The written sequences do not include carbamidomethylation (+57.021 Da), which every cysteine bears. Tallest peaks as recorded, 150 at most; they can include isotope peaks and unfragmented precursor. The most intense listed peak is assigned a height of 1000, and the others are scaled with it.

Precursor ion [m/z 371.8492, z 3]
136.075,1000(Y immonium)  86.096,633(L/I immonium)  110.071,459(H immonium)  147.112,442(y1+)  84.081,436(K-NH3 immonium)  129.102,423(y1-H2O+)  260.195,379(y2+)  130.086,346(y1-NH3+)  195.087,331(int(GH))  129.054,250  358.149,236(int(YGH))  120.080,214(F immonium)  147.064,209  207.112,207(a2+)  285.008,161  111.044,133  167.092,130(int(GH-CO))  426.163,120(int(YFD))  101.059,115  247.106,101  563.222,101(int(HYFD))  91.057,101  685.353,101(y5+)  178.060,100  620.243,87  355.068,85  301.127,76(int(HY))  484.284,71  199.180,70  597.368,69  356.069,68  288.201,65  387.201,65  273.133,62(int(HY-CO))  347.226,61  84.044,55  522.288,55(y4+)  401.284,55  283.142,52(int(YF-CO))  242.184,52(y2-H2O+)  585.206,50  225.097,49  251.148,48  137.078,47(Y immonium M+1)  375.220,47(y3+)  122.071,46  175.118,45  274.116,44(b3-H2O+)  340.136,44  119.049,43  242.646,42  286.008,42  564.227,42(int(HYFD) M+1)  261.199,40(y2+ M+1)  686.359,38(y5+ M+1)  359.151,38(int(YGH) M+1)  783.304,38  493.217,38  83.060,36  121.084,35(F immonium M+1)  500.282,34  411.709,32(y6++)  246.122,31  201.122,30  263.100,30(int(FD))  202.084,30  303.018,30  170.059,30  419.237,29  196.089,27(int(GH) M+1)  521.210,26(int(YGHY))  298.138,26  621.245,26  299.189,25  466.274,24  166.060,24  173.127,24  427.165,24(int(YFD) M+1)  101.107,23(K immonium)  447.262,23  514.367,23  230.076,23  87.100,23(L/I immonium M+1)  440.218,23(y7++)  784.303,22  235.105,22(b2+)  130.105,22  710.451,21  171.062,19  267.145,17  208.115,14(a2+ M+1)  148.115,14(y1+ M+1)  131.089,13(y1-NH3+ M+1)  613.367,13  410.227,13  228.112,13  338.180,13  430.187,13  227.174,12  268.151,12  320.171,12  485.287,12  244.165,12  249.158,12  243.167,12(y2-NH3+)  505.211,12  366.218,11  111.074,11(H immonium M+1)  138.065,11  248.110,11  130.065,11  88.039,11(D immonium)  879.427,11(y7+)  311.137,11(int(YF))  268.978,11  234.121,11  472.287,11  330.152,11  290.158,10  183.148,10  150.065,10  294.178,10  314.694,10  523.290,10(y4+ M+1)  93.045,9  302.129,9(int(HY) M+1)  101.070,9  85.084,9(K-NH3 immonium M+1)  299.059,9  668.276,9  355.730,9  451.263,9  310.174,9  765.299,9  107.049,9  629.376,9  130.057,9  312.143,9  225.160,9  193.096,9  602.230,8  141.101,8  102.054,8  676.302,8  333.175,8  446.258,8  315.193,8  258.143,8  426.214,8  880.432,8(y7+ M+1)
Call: AYGHYFDLK, probability 0.99
Modified residues: none
Elemental formula: C54H72N12O14
Matched intensity: 65%
Bond coverage: 7 of 8
Species: Mytilus edulis
Measured neutral mass: 1112.526 Da

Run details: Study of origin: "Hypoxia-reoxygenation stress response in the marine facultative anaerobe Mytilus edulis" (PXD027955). Biological source: Mytilus edulis. Sample conditions: material: digestive gland mitochondria; extract: phosphoprotein enrichment; treatment: normoxic control. The proteins were cleaved with trypsin. Instrument of acquisition: Q Exactive.